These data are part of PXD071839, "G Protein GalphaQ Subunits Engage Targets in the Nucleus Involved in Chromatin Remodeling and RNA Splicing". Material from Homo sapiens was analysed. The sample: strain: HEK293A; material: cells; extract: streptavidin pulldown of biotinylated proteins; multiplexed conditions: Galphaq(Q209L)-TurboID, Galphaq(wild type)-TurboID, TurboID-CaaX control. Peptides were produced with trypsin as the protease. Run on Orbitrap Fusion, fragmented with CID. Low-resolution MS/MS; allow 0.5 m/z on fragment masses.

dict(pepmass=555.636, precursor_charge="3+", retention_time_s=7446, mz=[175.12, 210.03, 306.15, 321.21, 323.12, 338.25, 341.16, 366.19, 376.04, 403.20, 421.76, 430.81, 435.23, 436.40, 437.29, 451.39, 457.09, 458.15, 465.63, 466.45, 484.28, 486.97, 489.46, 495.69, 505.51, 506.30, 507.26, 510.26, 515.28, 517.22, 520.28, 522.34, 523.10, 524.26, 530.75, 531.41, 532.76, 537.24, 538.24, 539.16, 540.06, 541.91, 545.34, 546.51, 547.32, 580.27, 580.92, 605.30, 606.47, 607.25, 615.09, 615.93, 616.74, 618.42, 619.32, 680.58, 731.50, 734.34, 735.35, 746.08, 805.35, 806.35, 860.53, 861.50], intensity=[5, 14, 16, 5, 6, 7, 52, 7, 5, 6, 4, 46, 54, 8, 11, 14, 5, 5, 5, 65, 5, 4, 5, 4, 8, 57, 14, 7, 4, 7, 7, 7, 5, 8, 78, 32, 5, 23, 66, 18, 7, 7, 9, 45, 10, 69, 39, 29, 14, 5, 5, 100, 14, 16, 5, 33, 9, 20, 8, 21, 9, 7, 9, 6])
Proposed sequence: [+304.2071]-ALELEAEVAEMR
Conf.: confident, 99%
Lower-ranked matches: nothing close
PTMs: a TMTpro tag on the N-terminus | Elemental formula: C65[13C]7H122N16[15N]2O24S | Calculated monoisotopic mass: 1663.8776 Da | Intensity explained: 55% | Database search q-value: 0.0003 | Protein match: Cerebellar degeneration-related protein 2 (CDR2, Q01850) | Species: Homo sapiens | Order taken from the database: A1-L2
Assigned peaks:
175.12  y(1)
306.15  y(2)
435.23  y(3)
506.30  y(4)
605.30  y(5)
734.34  y(6)
805.35  y(7)
403.20  y(7)²⁺
524.26  y(9)²⁺
489.46  b(2)
618.42  b(3)
731.50  b(4)
860.53  b(5)
466.45  b(6)²⁺
530.75  b(7)²⁺
580.27  b(8)²⁺
615.93  b(9)²⁺
680.58  b(10)²⁺
746.08  b(11)²⁺
436.40  y(3) isotope
507.26  y(4) isotope
606.47  y(5) isotope
619.32  b(3) isotope
735.35  y(6) isotope
861.50  b(5) isotope